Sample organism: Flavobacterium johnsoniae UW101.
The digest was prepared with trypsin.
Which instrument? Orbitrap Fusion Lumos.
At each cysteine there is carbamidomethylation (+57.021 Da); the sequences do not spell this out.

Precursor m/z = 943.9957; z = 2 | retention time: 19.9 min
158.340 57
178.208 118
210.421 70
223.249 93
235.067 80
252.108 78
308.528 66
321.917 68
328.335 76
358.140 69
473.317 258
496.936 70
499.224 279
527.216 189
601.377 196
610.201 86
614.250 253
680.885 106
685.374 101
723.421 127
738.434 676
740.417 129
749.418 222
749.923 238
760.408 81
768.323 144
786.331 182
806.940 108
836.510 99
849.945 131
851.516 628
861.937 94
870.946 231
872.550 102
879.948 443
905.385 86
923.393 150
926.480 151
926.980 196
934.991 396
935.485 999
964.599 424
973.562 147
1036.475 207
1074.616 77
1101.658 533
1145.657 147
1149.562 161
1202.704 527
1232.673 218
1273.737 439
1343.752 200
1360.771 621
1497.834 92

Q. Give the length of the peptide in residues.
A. The peptide is 17 residues long.

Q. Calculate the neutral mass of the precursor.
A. 1885.977 Da [(m/z − 1.00728) × 2].

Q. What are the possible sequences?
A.
#1 TSSNHSATHLLHQGLRK	99%

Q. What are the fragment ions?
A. 473.317 [y4], 601.377 [y5], 738.434 [y6], 851.516 [y7], 964.599 [y8], 1101.658 [y9], 1202.704 [y10], 1273.737 [y11], 1360.771 [y12], 680.885 [y12^2+], 1497.834 [y13], 749.418 [y13^2+], 527.216 [b5], 614.250 [b6], 786.331 [b8], 923.393 [b9], 1036.475 [b10], 1149.562 [b11], 870.946 [b16^2+], 1343.752 [y12-NH3], 740.417 [y13-H2O^2+], 768.323 [b8-H2O], 905.385 [b9-H2O], 861.937 [b16-H2O^2+], 499.224 [a5], 934.991 [precursor-H2O^2+], 935.485 [precursor-NH3^2+], 252.108 [internal NH], 749.923 [y13^2+ isotope]

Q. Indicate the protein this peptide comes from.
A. Alanine--tRNA ligase (alaS, A5FIP9), residues 567 to 583.

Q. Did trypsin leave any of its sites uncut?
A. The sequence shows 1: after R16.

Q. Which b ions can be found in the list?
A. b5, b6, b8, b9, b10, b11 and b16.